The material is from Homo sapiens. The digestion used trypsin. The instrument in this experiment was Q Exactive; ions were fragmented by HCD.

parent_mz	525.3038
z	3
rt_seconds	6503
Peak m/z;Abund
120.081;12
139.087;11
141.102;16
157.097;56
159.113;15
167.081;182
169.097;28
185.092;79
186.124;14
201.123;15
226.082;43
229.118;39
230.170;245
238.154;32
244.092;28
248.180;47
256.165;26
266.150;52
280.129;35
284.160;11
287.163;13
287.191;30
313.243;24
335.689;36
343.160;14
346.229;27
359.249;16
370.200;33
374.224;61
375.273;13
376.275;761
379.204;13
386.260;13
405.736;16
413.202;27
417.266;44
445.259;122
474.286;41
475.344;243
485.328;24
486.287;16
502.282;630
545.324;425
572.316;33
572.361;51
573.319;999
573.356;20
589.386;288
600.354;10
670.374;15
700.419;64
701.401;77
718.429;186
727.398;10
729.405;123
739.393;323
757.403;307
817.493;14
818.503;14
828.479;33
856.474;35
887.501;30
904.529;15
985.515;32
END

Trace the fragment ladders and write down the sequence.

The 3+ precursor at m/z 525.3038 corresponds to a neutral mass of 1572.890 Da.

The y series goes from the C-terminus, and its starting value is water plus a proton (19.018):
y1 376.275: +357.257 = K(+229.16)
y2 475.344: +99.069 = V
y3 589.386: +114.042 = N
y4 718.429: +129.043 = E
y5 817.493: +99.064 = V
y6 904.529: +87.036 = S
Step from the final y ion to the whole peptide (MH+): 669.37 = a stretch of undetermined residues

From a start of one proton (1.007), the b ions read from the N-terminal end:
b1 287.191: +286.184 = G with the terminal +229.16
b2 374.224: +87.033 = S
b3 445.259: +71.035 = A
b4 502.282: +57.023 = G
b5 573.319: +71.037 = A
b6 670.374: +97.055 = P
b7 757.403: +87.029 = S
b8 856.474: +99.071 = V
b9 985.515: +129.041 = E
Interval from the last b ion to the full peptide (MH+ less H2O): 570.37 = a stretch of undetermined residues

The peptide assignment is (tmt)-GSAGAPSVENVK(tmt), for which the calculated mass is 1572.888 Da.

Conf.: 99%
Identified fragments: {"y1": 376.275, "y2": 475.344, "y3": 589.386, "y4": 718.429, "y5": 817.493, "y6": 904.529, "b1": 287.191, "b2": 374.224, "b3": 445.259, "b4": 502.282, "b5": 573.319, "b6": 670.374, "b7": 757.403, "b8": 856.474, "b9": 985.515, "y1-NH3": 359.249, "y3-NH3": 572.361, "y4-H2O": 700.419, "y4-NH3": 701.401, "y6-NH3": 887.501, "b7-H2O": 739.393, "a2": 346.229, "a3": 417.266, "a4": 474.286, "a5": 545.324, "a7": 729.405, "a8": 828.479, "AP-CO internal": 141.102, "PS-CO internal": 157.097, "PS-H2O internal": 167.081, "AP internal": 169.097, "PS internal": 185.092, "VE-CO internal": 201.123, "EN-H2O internal": 226.082, "VE internal": 229.118, "EN internal": 244.092, "PSV-H2O internal": 266.150, "PSV internal": 284.160, "VEN internal": 343.160, "PSVE internal": 413.202, "tag ion": 230.170, "y5 13C": 818.503}